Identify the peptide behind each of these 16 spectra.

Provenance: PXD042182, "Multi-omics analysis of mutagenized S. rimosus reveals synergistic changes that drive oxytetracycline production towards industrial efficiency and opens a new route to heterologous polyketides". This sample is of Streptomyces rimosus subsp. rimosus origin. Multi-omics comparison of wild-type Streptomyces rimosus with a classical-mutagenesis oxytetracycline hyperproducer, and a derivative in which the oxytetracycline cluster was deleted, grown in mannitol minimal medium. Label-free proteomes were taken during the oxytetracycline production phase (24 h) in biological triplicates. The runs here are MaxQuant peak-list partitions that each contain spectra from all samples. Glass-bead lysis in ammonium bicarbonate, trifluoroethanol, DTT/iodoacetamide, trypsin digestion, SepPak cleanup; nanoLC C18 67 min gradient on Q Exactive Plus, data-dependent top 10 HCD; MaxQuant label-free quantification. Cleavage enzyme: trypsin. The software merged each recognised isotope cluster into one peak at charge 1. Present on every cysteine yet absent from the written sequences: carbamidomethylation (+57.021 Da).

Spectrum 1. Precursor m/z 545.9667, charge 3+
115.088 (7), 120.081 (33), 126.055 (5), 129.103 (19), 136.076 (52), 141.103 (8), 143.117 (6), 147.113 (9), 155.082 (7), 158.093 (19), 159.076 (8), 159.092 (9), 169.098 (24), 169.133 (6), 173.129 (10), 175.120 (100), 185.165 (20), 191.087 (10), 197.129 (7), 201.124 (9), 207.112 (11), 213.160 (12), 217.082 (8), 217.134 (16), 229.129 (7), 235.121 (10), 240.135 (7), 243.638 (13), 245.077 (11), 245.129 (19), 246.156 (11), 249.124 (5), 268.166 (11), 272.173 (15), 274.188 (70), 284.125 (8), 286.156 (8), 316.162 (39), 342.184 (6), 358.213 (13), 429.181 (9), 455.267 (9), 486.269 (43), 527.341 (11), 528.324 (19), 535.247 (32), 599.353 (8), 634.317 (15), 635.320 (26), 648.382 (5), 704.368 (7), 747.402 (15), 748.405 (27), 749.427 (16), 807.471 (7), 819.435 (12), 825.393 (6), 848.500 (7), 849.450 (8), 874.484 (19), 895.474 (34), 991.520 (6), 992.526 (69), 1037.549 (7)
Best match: VLPHEGALGYLPDVR
Certainty: 0.99
Precursor error: +0.1 ppm | Share of listed intensity explained: 36% | Bond coverage: 8 of 14 | Protein match: type I site-specific deoxyribonuclease (SRIMR7_20905, A0ABY3Z3S4) | Residues: 980-994
Assigned peaks: y1 175.120, y2 274.188, y4 486.269, y4^2 243.638, y5 599.353, y7 819.435, b2 213.160, b7 704.368, b9 874.484, b10 1037.549, y1-NH3 158.093, y4-NH3^2 235.121, a2 185.165, immonium Y 136.076

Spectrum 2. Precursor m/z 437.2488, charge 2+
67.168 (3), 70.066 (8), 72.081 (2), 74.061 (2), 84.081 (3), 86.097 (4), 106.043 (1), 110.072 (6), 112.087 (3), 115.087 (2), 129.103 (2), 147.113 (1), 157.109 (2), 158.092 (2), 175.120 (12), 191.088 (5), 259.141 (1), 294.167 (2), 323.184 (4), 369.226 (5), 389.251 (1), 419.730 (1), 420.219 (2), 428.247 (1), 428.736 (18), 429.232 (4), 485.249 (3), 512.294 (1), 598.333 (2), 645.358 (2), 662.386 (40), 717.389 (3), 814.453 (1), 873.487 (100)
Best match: RAQEITR
Certainty: 0.95
Precursor error: +0.3 ppm | Share of listed intensity explained: 62% | Bond coverage: 4 of 6 | Protein match: Redox sensor histidine kinase response regulator DevS (devS2, A0ABY3ZBT6) | Residues: 231-237
Assigned peaks: y1 175.120, y3 389.251, y6 717.389, b4 485.249, b5 598.333, y1-H2O 157.109, y1-NH3 158.092, y2-NH3 259.141, prec-H2O^2 428.247, prec-NH3^2 428.736, prec 873.487, immonium T 74.061, immonium L/I 86.097, immonium R-NH3 112.087

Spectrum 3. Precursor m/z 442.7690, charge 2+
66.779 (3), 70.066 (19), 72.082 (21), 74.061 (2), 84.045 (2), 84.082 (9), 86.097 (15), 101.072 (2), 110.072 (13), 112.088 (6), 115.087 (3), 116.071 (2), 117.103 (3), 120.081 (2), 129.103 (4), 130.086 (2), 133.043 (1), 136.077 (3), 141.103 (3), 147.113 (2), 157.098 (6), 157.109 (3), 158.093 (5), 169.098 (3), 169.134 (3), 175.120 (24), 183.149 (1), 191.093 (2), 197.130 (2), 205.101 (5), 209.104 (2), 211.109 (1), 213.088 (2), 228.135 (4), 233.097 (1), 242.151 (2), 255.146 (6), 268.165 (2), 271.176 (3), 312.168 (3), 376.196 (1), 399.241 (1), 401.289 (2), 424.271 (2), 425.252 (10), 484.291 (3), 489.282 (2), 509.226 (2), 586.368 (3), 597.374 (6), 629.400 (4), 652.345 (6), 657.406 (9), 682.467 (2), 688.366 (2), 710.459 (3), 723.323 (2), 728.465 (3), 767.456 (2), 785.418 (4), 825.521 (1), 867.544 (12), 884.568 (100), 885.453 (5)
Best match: VQAAVIAGR
Certainty: 0.90
Precursor error: -0.6 ppm | Share of listed intensity explained: 27% | Bond coverage: 3 of 8 | Protein match: Transcriptional regulatory protein DevR (DosR) (devR2, A0ABY3Z3G9) | Residues: 226-234
Assigned peaks: y1 175.120, y6 586.368, y7 657.406, b2 228.135, y1-H2O 157.109, y1-NH3 158.093, y4-NH3 399.241, b2-NH3 211.109, a3 271.176, internal-AAV 242.151, immonium V 72.082, immonium Q-NH3 84.045, immonium L/I 86.097, immonium Q 101.072, immonium R-NH3 112.088

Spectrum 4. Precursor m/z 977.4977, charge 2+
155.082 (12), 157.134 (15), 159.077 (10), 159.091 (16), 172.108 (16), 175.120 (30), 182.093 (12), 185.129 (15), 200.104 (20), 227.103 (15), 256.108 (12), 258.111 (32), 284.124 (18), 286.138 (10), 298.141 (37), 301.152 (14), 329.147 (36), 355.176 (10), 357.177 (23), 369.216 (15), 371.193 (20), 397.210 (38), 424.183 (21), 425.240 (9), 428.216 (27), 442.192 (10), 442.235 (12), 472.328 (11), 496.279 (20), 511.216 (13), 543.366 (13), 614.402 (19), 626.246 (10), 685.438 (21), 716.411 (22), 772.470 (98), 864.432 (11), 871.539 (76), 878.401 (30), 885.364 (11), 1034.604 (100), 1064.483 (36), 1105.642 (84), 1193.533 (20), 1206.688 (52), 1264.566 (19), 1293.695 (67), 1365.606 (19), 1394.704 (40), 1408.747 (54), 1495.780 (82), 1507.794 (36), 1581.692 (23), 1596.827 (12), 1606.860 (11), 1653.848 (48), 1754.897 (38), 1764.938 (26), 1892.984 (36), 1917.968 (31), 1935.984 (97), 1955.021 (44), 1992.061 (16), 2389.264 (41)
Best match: QATGTSDSTAYVSAAAALLR
Certainty: 0.99
Precursor error: +0.3 ppm | Share of listed intensity explained: 46% | Bond coverage: 15 of 19 | Protein match: Thermophilic serine proteinase (SRIMR7_10645, A0ABY3Z292) | Residues: 234-253
Assigned peaks: y1 175.120, y4 472.328, y5 543.366, y6 614.402, y7 685.438, y8 772.470, y9 871.539, y10 1034.604, y11 1105.642, y12 1206.688, y14 1408.747, y15 1495.780, y16 1596.827, y17 1653.848, y18 1754.897, b2 200.104, b3 301.152, b2-H2O 182.093, b3-NH3 284.124, b5-NH3 442.192, a2 172.108, internal-AL-CO 157.134, internal-TG 159.077, internal-AL 185.129

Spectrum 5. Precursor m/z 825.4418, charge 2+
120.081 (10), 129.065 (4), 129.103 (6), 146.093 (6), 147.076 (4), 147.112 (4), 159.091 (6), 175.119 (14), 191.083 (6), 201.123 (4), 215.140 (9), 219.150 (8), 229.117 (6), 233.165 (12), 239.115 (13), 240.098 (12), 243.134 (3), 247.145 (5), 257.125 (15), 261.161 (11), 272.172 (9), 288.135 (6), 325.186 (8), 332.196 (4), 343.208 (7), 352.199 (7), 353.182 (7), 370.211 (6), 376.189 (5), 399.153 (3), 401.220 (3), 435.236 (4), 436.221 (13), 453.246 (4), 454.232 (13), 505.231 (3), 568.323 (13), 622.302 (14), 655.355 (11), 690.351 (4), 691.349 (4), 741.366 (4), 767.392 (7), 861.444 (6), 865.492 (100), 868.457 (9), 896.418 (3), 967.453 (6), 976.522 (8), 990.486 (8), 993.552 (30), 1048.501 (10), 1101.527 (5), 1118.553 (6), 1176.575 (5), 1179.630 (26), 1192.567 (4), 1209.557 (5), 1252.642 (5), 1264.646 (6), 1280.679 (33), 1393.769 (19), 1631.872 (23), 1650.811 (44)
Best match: QQITWQPLSPQPAR
Certainty: 0.99
Precursor error: +0.3 ppm | Share of listed intensity explained: 55% | Bond coverage: 9 of 13 | Protein match: Erythronolide synthase, modules 1 and 2 (eryA4, A0ABY3YT70) | Residues: 8818-8831
Assigned peaks: y1 175.119, y3 343.208, y5 568.323, y6 655.355, y8 865.492, y9 993.552, y11 1280.679, y12 1393.769, b2 257.125, b3 370.211, b10 1179.630, y9-NH3 976.522, b2-H2O 239.115, b2-NH3 240.098, b3-H2O 352.199, b3-NH3 353.182, b4-H2O 453.246, b4-NH3 454.232, b6-H2O 767.392, internal-LS 201.123, internal-IT 215.140, internal-TW 288.135, internal-ITW 401.220, immonium W 159.091

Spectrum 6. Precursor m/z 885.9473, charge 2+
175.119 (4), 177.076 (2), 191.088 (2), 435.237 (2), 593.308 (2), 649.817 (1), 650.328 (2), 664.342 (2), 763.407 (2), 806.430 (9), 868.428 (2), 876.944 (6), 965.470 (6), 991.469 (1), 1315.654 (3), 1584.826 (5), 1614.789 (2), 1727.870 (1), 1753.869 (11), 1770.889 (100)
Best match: GELGVHAVSDGGTRPYR
Certainty: 0.99
Precursor error: -0.5 ppm | Share of listed intensity explained: 87% | Bond coverage: 8 of 16 | Protein match: NADH-quinone oxidoreductase subunit D (nqo3, A0ABY3Z3V3) | Residues: 382-398
Assigned peaks: y1 175.119, y3 435.237, y7 806.430, y12 1315.654, y15 1584.826, b6 593.308, b7 664.342, b8 763.407, b10 965.470, y9-NH3 991.469, y12-NH3^2 649.817, prec-H2O^2 876.944, prec 1770.889

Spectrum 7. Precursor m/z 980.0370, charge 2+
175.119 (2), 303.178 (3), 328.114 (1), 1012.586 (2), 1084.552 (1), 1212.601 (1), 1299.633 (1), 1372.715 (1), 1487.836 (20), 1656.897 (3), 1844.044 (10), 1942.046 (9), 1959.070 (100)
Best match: DKLDGYVRPLLAVSEQR
Certainty: 0.90
Precursor error: +0.5 ppm | Share of listed intensity explained: 90% | Bond coverage: 5 of 16 | Protein match: Fructose-bisphosphate aldolase (fba2, A0ABY3Z4Z8) | Residues: 100-116
Assigned peaks: y1 175.119, y2 303.178, y9 1012.586, y13 1487.836, y16 1844.044, b15 1656.897, prec 1959.070

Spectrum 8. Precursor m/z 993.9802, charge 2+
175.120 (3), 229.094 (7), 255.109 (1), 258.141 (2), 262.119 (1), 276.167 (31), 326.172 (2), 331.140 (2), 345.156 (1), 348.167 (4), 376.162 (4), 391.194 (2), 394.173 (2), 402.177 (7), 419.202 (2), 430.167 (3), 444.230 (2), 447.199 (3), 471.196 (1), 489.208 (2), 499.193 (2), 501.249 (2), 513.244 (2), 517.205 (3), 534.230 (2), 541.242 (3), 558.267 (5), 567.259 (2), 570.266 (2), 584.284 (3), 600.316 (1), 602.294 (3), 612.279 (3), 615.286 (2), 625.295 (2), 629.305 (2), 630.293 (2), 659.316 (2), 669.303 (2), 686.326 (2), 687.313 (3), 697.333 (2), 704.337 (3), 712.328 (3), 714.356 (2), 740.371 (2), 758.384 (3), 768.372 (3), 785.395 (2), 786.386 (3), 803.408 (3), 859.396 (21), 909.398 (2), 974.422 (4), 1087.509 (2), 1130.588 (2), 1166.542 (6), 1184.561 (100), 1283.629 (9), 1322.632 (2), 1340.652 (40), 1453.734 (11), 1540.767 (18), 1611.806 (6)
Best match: GGNFASLGVPLDFSSFDTR
Certainty: 0.99
Precursor error: -1.2 ppm | Share of listed intensity explained: 81% | Bond coverage: 15 of 18 | Protein match: Pentachlorophenol 4-monooxygenase (pcpB4, A0ABY3YST9) | Residues: 72-90
Assigned peaks: y1 175.120, y2 276.167, y3 391.194, y5 625.295, y6 712.328, y7 859.396, y8 974.422, y9 1087.509, y10 1184.561, y11 1283.629, y12 1340.652, y13 1453.734, y14 1540.767, y15 1611.806, b3 229.094, b4 376.162, b5 447.199, b6 534.230, b8 704.337, b9 803.408, y10-H2O 1166.542, y12-H2O 1322.632, b6-NH3 517.205, b7-H2O 629.305, b7-NH3 630.293, b8-H2O 686.326, b8-NH3 687.313, b9-H2O 785.395, b9-NH3 786.386, a4 348.167, a5 419.202, internal-NF 262.119, internal-PLD 326.172

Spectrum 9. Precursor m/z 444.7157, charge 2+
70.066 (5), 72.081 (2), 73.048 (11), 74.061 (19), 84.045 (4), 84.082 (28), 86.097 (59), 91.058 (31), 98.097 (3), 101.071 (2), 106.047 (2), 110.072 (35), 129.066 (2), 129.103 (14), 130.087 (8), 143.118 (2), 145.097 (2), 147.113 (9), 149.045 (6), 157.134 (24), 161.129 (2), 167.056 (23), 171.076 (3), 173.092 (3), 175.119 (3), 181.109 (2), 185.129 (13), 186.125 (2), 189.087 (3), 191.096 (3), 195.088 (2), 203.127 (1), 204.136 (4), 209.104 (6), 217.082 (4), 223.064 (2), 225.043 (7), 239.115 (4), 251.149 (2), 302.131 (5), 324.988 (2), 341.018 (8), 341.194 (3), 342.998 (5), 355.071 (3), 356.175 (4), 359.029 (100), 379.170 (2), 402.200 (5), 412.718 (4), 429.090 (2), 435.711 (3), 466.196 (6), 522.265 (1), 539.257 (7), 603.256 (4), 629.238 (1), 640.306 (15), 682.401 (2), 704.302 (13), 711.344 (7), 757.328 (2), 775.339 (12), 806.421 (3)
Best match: LATHM[+15.9949]GDK
Certainty: 0.98
Precursor error: -0.3 ppm | Share of listed intensity explained: 51% | Bond coverage: 5 of 7 | Protein match: UvrABC system protein A (uvrA2, A0ABY3Z1G7) | Residues: 697-704
Assigned peaks: y1 147.113, y4 466.196, y5 603.256, y5^2 302.131, y6 704.302, y7 775.339, b2 185.129, y1-H2O 129.103, y1-NH3 130.087, y4-CH4SO 402.200, y5-CH4SO 539.257, y6-CH4SO 640.306, y7-CH4SO 711.344, y7-H2O 757.328, y7-H2O^2 379.170, a2 157.134, prec-CH4SO^2 412.718, prec-H2O^2 435.711, immonium T 74.061, immonium K-NH3 84.082, immonium L/I 86.097, immonium H 110.072

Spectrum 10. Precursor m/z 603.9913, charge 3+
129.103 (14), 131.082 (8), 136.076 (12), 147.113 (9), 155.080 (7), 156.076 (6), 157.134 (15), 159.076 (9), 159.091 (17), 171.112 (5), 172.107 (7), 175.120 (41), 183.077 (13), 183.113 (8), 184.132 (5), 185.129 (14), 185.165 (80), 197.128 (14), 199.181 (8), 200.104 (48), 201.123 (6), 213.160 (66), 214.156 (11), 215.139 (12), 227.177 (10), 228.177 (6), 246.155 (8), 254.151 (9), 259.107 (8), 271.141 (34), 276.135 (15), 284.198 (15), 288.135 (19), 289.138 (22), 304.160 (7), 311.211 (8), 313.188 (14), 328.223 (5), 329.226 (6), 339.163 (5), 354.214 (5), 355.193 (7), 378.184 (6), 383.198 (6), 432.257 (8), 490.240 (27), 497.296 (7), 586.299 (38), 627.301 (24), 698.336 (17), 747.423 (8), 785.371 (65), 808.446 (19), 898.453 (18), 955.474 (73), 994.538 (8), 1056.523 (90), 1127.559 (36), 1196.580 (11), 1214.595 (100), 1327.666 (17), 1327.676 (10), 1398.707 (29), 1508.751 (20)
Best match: VLAQALSATGLSAHWER
Certainty: 0.99
Precursor error: -0.7 ppm | Share of listed intensity explained: 72% | Bond coverage: 15 of 16 | Protein match: Uncharacterized protein (SRIMR7_21590, A0ABY3Z8G9) | Residues: 40-56
Assigned peaks: y1 175.120, y2 304.160, y3 490.240, y4 627.301, y5 698.336, y6 785.371, y7 898.453, y8 955.474, y9 1056.523, y10 1127.559, y11 1214.595, y12 1327.676, y13 1398.707, b2 213.160, b3 284.198, y11-H2O 1196.580, y14-H2O 1508.751, a2 185.165, internal-SA-CO 131.082, internal-LA-CO 157.134, internal-SA 159.076, internal-GL 171.112, internal-AQ-CO 172.107, internal-LS-H2O 183.113, internal-LA 185.129, internal-AQ 200.104, internal-LS 201.123, internal-AQA 271.141, internal-LAQ 313.188, immonium W 159.091

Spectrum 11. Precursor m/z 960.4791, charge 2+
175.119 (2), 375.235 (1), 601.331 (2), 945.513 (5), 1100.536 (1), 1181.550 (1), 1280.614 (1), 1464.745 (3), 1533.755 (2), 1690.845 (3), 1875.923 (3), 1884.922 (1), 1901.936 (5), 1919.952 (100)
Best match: GTAPEAYIGDSTRPETVR
Certainty: 0.90
Precursor error: +2.7 ppm | Share of listed intensity explained: 89% | Bond coverage: 6 of 17 | Protein match: Aerobic cobaltochelatase subunit CobN (cobN, A0ABY3Z2L9) | Residues: 1081-1098
Assigned peaks: y1 175.119, y3 375.235, y5 601.331, y8 945.513, y13 1464.745, y15 1690.845, y10-NH3 1100.536, prec 1919.952

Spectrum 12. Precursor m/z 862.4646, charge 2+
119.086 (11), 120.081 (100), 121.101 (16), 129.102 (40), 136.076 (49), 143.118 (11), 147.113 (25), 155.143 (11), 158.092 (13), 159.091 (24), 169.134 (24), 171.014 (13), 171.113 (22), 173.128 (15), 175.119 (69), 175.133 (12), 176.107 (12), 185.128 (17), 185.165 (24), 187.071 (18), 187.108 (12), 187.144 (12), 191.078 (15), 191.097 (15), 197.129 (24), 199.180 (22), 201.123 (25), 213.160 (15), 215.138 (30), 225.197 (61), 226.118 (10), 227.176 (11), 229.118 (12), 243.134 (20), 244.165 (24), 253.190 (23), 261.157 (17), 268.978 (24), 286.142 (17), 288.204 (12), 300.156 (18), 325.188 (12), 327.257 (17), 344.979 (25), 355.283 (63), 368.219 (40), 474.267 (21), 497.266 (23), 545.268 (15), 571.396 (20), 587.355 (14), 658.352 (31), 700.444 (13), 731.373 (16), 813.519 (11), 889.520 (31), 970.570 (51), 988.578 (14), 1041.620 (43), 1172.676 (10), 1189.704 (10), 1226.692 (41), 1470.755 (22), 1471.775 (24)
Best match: FTTAMDLMLLLNVGGK
Certainty: 0.90
Precursor error: +5.7 ppm | Share of listed intensity explained: 17% | Bond coverage: 7 of 15 | Protein match: Multifunctional cyclase-dehydratase-3-O-methyl transferase TcmN (tcmN1, A0ABY3YTA2) | Residues: 293-308
Assigned peaks: y1 147.113, y3 261.157, y5 474.267, y6 587.355, y7 700.444, y8 813.519, y11 1172.676, y1-H2O 129.102, y2-NH3 187.108, immonium F 120.081

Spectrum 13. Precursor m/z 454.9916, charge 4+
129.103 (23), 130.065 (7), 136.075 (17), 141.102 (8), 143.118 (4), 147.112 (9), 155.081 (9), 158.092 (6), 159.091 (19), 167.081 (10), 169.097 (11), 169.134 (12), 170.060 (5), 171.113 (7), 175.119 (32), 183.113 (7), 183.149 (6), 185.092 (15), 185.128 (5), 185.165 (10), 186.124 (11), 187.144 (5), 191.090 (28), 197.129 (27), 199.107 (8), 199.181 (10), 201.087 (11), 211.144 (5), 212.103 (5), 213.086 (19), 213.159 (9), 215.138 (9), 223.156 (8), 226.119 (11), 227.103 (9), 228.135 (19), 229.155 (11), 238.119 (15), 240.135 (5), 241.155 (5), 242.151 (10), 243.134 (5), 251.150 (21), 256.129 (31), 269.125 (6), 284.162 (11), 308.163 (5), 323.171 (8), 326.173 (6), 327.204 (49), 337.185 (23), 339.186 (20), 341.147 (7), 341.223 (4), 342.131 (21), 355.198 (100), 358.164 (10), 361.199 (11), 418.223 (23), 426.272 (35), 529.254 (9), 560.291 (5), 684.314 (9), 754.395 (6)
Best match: LNVLHLHLTDDQGWR
Certainty: 0.90
Precursor error: -0.4 ppm | Share of listed intensity explained: 19% | Bond coverage: 5 of 14 | Protein match: beta-N-acetylhexosaminidase (exo I2, A0ABY3Z5X8) | Residues: 184-198
Assigned peaks: y1 175.119, y2 361.199, y3 418.223, b2 228.135, b3 327.204, y1-NH3 158.092, y4-NH3 529.254, immonium W 159.091

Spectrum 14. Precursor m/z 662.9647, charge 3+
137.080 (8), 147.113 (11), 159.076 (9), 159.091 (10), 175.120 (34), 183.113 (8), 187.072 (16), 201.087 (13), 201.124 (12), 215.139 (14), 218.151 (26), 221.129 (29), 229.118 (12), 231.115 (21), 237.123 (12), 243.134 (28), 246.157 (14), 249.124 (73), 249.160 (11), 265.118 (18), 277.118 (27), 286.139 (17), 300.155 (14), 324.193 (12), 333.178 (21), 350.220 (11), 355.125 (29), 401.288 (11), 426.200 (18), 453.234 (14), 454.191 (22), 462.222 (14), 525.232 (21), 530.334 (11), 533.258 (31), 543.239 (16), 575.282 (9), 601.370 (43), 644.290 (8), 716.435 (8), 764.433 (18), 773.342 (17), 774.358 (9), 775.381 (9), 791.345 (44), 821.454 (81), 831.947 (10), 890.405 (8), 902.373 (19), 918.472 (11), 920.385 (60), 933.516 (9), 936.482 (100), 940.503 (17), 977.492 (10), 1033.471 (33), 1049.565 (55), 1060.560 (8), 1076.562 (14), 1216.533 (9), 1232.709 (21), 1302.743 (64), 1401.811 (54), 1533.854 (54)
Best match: EGADVAFTYLEEEAEDAK
Certainty: 0.99
Precursor error: -1.0 ppm | Share of listed intensity explained: 26% | Bond coverage: 9 of 17 | Protein match: Oxidoreductase YghA (yghA, A0ABY3ZC41) | Residues: 74-91
Assigned peaks: y1 147.113, y2 218.151, y3 333.178, y4 462.222, y5 533.258, y8 920.385, y9 1033.471, b2 187.072, b6 543.239, y2-NH3 201.124, y6-H2O 644.290, y8-H2O 902.373, b4-H2O 355.125, b5-H2O 454.191, b6-H2O 525.232, b8-H2O 773.342, a2 159.076, internal-ADV 286.139

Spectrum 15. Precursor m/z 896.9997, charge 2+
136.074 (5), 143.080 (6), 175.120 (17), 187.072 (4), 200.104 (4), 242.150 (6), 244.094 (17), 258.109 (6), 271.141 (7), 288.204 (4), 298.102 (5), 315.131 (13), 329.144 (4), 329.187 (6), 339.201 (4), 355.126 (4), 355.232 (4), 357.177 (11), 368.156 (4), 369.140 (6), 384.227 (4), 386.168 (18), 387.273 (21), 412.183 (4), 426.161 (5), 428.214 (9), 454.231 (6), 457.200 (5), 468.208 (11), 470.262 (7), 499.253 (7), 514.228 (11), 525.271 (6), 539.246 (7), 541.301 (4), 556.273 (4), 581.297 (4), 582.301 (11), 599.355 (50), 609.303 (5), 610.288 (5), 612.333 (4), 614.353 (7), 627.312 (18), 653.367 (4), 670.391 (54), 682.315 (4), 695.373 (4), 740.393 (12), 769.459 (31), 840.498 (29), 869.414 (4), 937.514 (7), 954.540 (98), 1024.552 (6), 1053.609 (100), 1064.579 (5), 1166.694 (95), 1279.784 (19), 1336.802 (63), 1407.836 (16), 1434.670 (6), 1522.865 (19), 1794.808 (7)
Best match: AAQDAGLLVNAVAPDVIR
Certainty: 0.99
Precursor error: +0.3 ppm | Share of listed intensity explained: 83% | Bond coverage: 15 of 17 | Protein match: Acetylornithine aminotransferase (argD2, A0ABY3ZAG6) | Residues: 358-375
Assigned peaks: y1 175.120, y2 288.204, y3 387.273, y5 599.355, y6 670.391, y7 769.459, y8 840.498, y9 954.540, y10 1053.609, y11 1166.694, y12 1279.784, y13 1336.802, y14 1407.836, y15 1522.865, b2 143.080, b3 271.141, b4 386.168, b6 514.228, b7 627.312, b8 740.393, b11 1024.552, y6-NH3 653.367, y9-NH3 937.514, b4-H2O 368.156, b4-NH3 369.140, b7-H2O 609.303, b7-NH3 610.288, internal-DA 187.072, internal-AQ 200.104, internal-AGL 242.150, internal-QD 244.094, internal-AQD 315.131, internal-AVAP 339.201, internal-DAGL 357.177, internal-VNAV 384.227

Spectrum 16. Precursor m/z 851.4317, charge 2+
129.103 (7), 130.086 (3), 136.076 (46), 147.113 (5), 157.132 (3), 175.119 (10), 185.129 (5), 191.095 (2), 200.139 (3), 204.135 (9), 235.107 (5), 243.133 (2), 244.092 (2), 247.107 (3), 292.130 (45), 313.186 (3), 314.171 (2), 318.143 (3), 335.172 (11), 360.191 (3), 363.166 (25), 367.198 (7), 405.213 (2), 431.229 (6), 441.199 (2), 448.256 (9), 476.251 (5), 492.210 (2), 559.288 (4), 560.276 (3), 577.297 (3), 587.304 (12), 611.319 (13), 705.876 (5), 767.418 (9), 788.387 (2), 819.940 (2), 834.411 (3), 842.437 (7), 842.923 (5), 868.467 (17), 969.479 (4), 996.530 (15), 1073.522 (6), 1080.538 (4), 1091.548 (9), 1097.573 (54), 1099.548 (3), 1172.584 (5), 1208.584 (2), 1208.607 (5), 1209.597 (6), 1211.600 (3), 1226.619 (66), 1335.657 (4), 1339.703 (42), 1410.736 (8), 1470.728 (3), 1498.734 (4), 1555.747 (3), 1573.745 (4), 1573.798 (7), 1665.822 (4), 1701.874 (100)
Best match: AGYALETQTRPFYGK
Certainty: 0.99
Precursor error: -2.0 ppm | Share of listed intensity explained: 69% | Bond coverage: 12 of 14 | Protein match: Aminopeptidase N (pepN1, A0ABY3YV62) | Residues: 289-303
Assigned peaks: y1 147.113, y2 204.135, y3 367.198, y5 611.319, y6 767.418, y7 868.467, y8 996.530, y9 1097.573, y10 1226.619, y11 1339.703, y12 1410.736, y12^2 705.876, y13 1573.798, b3 292.130, b4 363.166, b5 476.251, b10 1091.548, b13 1498.734, b14 1555.747, y1-H2O 129.103, y1-NH3 130.086, y9-NH3 1080.538, y10-H2O 1208.607, y10-NH3 1209.597, a4 335.172, a5 448.256, prec-H2O^2 842.437, prec-NH3^2 842.923, internal-AL-CO 157.132, internal-AL 185.129, internal-YA 235.107, internal-LE 243.133, internal-ALE 314.171, internal-GYAL 405.213, immonium Y 136.076